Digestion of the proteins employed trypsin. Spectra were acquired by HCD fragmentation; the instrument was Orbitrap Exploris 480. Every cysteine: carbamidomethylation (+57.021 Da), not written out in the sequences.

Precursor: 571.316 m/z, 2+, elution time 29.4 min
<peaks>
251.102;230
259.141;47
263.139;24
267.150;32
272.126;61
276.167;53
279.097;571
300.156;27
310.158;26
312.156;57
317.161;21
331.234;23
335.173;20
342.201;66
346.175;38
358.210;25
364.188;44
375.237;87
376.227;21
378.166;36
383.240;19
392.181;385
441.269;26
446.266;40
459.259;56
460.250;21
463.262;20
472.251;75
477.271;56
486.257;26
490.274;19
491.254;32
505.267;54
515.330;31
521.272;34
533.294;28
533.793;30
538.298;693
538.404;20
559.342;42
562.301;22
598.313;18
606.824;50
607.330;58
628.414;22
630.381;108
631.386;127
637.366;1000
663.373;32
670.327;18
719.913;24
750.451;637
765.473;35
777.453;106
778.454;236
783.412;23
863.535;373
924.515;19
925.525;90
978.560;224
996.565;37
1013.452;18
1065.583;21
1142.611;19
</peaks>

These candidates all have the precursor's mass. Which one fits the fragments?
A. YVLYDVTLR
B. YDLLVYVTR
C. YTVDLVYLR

B - YDLLVYVTR. Matched b and y ions per candidate: 3 for A, 10 for B and 3 for C.

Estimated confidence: very high
Ion assignments: a2 251.10 | y2-NH3 259.14 | VY internal 263.14 | y2 276.17 | b2 279.10 | DLL internal 342.20 | y3-NH3 358.21 | a3 364.19 | y3 375.24 | b3 392.18 | DLLV internal 441.27 | a4 477.27 | b4 505.27 | y4-NH3 521.27 | y4 538.30 | y5 637.37 | y6 750.45 | y7 863.54 | y8 978.56
Looks chimeric with: GSAFFAIDLAK, charge 2, m/z 570.31; its peaks: y3 331.23 | y5 559.34 | y6 630.38 | y7 777.45 | y8 924.52